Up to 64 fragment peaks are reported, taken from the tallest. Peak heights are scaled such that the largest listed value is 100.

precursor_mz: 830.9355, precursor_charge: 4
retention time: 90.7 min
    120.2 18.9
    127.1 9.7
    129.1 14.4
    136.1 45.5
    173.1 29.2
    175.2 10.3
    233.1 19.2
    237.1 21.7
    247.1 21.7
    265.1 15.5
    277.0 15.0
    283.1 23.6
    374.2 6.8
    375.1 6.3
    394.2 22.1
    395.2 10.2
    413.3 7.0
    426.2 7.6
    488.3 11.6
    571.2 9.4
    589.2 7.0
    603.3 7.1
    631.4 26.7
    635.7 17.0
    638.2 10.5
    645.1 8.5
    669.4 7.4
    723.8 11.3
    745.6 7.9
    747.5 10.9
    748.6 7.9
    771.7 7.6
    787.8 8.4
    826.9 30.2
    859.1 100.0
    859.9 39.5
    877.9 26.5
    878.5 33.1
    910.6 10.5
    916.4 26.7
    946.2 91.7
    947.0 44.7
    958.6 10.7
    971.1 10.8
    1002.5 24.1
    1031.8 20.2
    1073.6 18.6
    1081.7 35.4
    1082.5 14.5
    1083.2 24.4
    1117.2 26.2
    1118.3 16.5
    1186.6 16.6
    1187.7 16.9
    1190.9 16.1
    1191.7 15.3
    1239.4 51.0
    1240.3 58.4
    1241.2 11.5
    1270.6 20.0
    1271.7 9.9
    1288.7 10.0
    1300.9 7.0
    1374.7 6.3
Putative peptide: YTFYDGPPFATGLPHYGHILAGTIKDIVTR
Estimated probability: 99%
Modified residues: none
Calculated mass: 3319.7030 Da
Mass error: +3.0 ppm
Explained intensity: 48%
Backbone bonds with an ion: 13 of 29
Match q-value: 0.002
Neutral mass: 3319.713 Da
Order taken from the database: Y1-T2, F3-Y4, T11-L13, P14-I19, A21-K25, I27-T29
Ions assigned:
859.1 → y24+++
946.2 → y17++
1239.4 → y23++ or b23++
136.1 → immonium Y
1081.7 → y20++
916.4 → y26+++
877.9 → y25+++
1117.2 → y21++
1002.5 → y9+ or y18++
394.2 → b3-H2O+
237.1 → a2+
247.1 → b2-H2O+
120.2 → immonium F
1073.6 → y10+
1186.6 → y11+
1190.9 → y22++
265.1 → b2+
488.3 → y4+
747.5 → y14++ or b6+
175.2 → y1+
603.3 → y5+
374.2 → b6++

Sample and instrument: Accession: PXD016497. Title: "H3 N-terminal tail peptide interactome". Species: Xenopus laevis. Conditions of this sample: material: egg extract; extract: biotinylated H3.3 N-terminal tail peptide pull-down, streptavidin beads. For digestion, trypsin was used. The mass spectrometer used was Orbitrap Fusion, with HCD as the fragmentation method. Fragments were measured at unit resolution, so match them within 0.5 m/z.